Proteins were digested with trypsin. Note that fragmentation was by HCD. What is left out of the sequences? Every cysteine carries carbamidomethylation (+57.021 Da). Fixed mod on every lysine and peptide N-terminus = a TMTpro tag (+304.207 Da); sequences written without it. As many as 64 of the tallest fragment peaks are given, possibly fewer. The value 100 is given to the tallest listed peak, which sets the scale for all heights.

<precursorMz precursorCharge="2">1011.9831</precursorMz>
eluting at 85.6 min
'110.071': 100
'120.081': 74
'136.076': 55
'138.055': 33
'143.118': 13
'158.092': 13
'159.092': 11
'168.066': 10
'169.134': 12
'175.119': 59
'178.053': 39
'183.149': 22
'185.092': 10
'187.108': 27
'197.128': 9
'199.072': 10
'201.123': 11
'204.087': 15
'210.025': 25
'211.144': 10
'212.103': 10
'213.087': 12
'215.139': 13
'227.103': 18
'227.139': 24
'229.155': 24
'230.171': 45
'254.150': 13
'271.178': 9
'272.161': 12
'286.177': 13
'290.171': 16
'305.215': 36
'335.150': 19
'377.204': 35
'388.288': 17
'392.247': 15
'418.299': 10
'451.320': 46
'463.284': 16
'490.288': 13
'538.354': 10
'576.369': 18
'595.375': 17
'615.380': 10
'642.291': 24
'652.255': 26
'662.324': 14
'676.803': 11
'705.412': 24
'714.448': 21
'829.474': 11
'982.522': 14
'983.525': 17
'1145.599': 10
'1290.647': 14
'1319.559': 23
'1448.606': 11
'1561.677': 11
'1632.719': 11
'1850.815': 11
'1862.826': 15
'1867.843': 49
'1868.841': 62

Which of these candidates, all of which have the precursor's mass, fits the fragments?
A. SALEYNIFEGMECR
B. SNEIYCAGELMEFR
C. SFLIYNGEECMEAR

Result: A, SALEYNIFEGMECR.

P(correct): 99%
Peak labels: 120.081 = imm(F), 136.076 = imm(Y), 158.092 = y1-NH3, 175.119 = y1, 305.215 = tag ion, 335.150 = y2, 392.247 = b1, 463.284 = b2, 576.369 = b3, 652.255 = y5, 705.412 = b4, 982.522 = b6, 983.525 = b6 iso1